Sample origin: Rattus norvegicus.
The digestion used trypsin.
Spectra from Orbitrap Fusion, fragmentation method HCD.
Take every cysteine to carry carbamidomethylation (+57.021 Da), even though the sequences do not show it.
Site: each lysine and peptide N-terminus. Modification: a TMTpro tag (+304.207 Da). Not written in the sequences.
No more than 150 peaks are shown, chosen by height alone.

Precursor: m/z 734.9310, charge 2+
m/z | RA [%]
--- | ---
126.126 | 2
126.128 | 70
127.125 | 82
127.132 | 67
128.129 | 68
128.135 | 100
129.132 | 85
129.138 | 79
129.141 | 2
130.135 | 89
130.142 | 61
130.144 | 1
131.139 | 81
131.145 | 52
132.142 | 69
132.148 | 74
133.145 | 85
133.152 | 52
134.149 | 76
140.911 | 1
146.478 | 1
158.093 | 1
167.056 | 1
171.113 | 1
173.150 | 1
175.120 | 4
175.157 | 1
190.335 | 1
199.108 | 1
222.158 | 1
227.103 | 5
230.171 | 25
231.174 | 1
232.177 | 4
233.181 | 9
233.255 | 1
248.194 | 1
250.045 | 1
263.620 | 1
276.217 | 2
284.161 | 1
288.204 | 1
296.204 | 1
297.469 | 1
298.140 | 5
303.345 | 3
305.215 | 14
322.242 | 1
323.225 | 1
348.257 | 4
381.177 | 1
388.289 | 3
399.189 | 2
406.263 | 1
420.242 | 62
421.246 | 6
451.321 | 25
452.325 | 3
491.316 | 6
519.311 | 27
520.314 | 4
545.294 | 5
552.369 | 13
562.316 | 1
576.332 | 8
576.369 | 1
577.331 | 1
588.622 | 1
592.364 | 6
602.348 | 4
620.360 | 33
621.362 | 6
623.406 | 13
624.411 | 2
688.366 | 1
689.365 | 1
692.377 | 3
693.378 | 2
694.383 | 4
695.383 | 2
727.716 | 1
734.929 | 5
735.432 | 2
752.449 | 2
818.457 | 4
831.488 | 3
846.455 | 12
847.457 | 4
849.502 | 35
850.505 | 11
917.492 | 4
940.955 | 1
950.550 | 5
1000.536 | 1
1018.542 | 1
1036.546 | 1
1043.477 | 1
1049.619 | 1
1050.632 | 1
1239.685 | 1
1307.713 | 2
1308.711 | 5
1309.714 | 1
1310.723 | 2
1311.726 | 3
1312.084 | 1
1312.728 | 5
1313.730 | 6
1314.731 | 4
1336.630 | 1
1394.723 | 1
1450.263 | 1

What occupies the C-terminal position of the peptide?
K, lysine.

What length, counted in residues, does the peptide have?
8 amino acid residues.

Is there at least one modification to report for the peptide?
No modifications to list.

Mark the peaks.
451.321 y1 +K, 552.369 y2 +T, 623.406 y3 +A, 752.449 y4 +E, 849.502 y5 +P, 950.550 y6 +T, 1049.619 y7 +V, 420.242 b1 +D, 519.311 b2 +V, 620.360 b3 +T, 846.455 b5 +PE, 917.492 b6 +A, 1018.542 b7 +T, 831.488 y5-H2O, 602.348 b3-H2O, 1000.536 b7-H2O, 491.316 a2, 592.364 a3, 818.457 a5, 734.929 parent(2+), 171.113 TP-CO internal, 199.108 TP internal, 227.103 PE internal, 298.140 PEA internal, 399.189 TPEA internal, 305.215 intact tag, 126.126 tag reporter, 126.128 tag reporter, 127.125 tag reporter, 127.132 tag reporter, 128.129 tag reporter, 128.135 tag reporter, 129.132 tag reporter, 129.138 tag reporter, 129.141 tag reporter, 130.135 tag reporter, 130.142 tag reporter, 130.144 tag reporter, 131.139 tag reporter, 131.145 tag reporter, 132.142 tag reporter, 132.148 tag reporter, 133.145 tag reporter, 133.152 tag reporter, 134.149 tag reporter, 421.246 b1 M+1, 452.325 y1 M+1, 520.314 b2 M+1, 621.362 b3 M+1, 624.411 y3 M+1, 735.432 parent(2+) M+1, 847.457 b5 M+1, 850.505 y5 M+1

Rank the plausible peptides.
DVTPEATK
Confidence: 0.99

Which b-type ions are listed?
b1, b2, b3, b5, b6 and b7.